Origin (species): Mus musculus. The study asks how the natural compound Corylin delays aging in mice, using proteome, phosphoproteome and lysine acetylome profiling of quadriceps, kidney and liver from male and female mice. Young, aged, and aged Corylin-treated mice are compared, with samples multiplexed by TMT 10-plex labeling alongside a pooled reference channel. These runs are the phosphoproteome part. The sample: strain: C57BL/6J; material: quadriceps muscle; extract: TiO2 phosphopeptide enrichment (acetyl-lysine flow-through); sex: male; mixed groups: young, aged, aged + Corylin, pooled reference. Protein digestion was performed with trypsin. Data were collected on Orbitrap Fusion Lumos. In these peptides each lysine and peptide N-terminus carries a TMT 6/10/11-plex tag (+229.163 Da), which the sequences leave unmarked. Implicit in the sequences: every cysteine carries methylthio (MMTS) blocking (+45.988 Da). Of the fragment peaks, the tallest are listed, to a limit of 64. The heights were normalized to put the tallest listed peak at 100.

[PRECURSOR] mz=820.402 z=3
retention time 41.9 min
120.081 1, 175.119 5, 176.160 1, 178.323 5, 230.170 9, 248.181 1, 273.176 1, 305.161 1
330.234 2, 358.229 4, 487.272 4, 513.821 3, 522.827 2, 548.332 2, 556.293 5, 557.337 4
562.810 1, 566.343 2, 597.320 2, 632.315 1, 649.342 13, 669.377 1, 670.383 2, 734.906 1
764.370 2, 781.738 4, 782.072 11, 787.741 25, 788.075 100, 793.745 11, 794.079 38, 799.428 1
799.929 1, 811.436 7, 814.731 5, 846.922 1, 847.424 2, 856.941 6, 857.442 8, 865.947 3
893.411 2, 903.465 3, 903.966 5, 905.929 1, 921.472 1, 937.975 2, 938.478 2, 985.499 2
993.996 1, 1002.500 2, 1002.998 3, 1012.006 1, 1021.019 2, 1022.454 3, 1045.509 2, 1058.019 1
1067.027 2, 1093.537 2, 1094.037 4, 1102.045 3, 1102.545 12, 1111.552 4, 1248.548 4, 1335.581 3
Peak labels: 175.12 y1, 649.34 y5, 764.37 y6, 893.41 y7, 1022.45 y8, 1248.55 y10, 1335.58 y11, 846.92 y12++, 903.47 y13++, 358.23 b1, 487.27 b2, 562.81 b5++, 905.93 b11++, 305.16 y2-NH3, 632.32 y5-NH3, 937.98 y14-H3PO4++, 1002.50 y15-H3PO4++, 556.29 b3-H3PO4, 669.38 b4-H3PO4, 513.82 b5-H3PO4++, 557.34 b6-H3PO4++, 597.32 b6-H2O++, 670.38 b8-H3PO4++, 734.91 b9-H3PO4++, 799.43 b10-H3PO4++, 856.94 b11-H3PO4++, 330.23 a1, 787.74 precursor-H3PO4+++, 814.73 precursor-NH3+++, 120.08 Imm-F, 230.17 intact tag, 799.93 b10-H3PO4++ iso1, 847.42 y12++ iso1, 857.44 b11-H3PO4++ iso1, 903.97 y13++ iso1, 938.48 y14-H3PO4++ iso1, 1003.00 y15-H3PO4++ iso1
Sequence: QES[Phospho]LKSPEEEDQQAFR
Confidence: secure
Formula: C96[13C]8H166N25[15N]2O39P | Explained intensity: 39% | Bonds covered: 11 of 15 | Source protein: Nestin (Nes, Q6P5H2) | Measured neutral mass: 2458.184 Da | Residues the ladder does not order: P7-E8, Q12-F15